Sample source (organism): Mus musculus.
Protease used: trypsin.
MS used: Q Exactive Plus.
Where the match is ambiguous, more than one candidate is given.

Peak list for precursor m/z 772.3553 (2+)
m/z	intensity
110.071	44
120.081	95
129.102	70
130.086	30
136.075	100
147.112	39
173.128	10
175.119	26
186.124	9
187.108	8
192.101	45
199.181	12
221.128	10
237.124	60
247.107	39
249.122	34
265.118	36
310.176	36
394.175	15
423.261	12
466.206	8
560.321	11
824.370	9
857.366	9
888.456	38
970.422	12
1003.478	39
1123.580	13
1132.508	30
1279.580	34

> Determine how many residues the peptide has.
12 amino acid residues.

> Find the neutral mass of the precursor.
1542.696 Da, which is the difference m/z − 1.00728 multiplied by 2.

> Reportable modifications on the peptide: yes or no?
Nope.

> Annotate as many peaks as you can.
136.075 -> immonium Y, 120.081 -> immonium F, 129.102 -> y(1)-H2O, 237.124 -> a(2), 110.071 -> immonium H, 147.112 -> y(1), 247.107 -> b(2)-H2O, 1003.478 -> y(8), 888.456 -> y(7), 265.118 -> b(2), 310.176 -> y(2), 1279.580 -> y(10), 249.122 -> TF internal, 1132.508 -> y(9), 130.086 -> y(1)-NH3, 394.175 -> b(3)-H2O, 423.261 -> y(3), 560.321 -> y(4), 221.128 -> TF-CO internal, 466.206 -> AQEH internal

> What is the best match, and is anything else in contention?
YTFEDAQEHIYK
Confidence in the match: almost certain

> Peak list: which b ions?
b2.

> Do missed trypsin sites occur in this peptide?
Missed cleavages: none.

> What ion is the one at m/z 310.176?
The signal at m/z 310.176 is annotated y(2): the last 2 residues (YK), charge 1+.